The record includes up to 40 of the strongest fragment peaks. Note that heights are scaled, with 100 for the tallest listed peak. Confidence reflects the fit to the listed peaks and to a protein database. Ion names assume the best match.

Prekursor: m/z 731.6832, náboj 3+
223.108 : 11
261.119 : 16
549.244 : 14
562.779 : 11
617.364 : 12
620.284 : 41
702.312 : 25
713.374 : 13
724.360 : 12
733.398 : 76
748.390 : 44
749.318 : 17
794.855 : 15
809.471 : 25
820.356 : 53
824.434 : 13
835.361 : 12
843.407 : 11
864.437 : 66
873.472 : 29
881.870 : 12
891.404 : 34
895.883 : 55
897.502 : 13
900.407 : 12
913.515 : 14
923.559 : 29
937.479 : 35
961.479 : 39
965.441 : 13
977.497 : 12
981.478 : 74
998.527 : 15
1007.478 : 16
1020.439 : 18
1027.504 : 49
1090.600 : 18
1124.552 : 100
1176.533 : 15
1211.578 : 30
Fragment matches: y(8) (820.356), y(6) (620.284), y(9) (891.404), y(10) (1020.439), y(7) (749.318), y(16)-NH3^2 (794.855), y(12) (1176.533), y(5) (549.244)
Ranked matches:
1. EMLLTAQTEGVEAAEAMADGR: 90%
Modified residues: none; Monoisotopic mass: 2192.0089 Da; Error: +8.6 ppm; Explained intensity: 19%; Backbone bonds with an ion: 7 of 20; From protein: Uncharacterized protein (BN1205_048040, V4YXR3); Protein positions: 929-949; Measured neutral mass: 2192.028 Da

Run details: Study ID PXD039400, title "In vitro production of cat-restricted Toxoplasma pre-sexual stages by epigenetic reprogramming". The study covers Homo sapiens and Toxoplasma gondii RH. Recorded for this sample: strain: RH AP2XII-1 mAID / AP2XI-2 mAID; material: infected human foreskin fibroblast cells; genotype: AP2XII-1 and AP2XI-2 conditional double knockdown (auxin-inducible degron); treatment: indole-3-acetic acid (AP2 depletion); time: 48 h; medium: DMEM with 10% fetal bovine serum. Enzyme used for proteolysis: trypsin. Instrument = Q Exactive HF.